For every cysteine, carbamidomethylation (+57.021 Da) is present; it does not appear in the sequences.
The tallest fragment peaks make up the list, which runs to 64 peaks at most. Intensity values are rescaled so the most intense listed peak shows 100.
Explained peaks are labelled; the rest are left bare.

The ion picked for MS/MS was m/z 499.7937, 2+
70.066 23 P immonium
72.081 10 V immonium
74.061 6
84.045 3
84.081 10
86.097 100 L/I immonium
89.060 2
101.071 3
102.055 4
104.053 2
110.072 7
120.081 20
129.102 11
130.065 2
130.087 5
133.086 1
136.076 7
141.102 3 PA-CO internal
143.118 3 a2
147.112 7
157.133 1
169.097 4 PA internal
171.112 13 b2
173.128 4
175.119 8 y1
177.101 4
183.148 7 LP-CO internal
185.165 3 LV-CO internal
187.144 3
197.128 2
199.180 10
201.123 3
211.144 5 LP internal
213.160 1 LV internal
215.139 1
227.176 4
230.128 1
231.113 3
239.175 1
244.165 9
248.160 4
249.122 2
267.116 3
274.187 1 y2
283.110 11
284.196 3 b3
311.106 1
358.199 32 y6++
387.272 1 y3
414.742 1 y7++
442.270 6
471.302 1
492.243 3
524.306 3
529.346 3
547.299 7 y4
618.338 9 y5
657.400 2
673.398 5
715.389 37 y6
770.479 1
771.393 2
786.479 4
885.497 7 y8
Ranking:
  IGLPACLVR (confidence 99%)
Modified residues: only the fixed ones
Chemical formula: C44H79N13O11S
Monoisotopic mass: 997.5743 Da
Explained intensity: 60%
Measured neutral mass: 997.573 Da

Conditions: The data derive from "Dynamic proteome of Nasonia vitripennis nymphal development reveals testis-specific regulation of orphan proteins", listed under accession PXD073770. The sample comes from Nasonia vitripennis. Proteins were digested with trypsin. Note that the instrument was Q Exactive HF.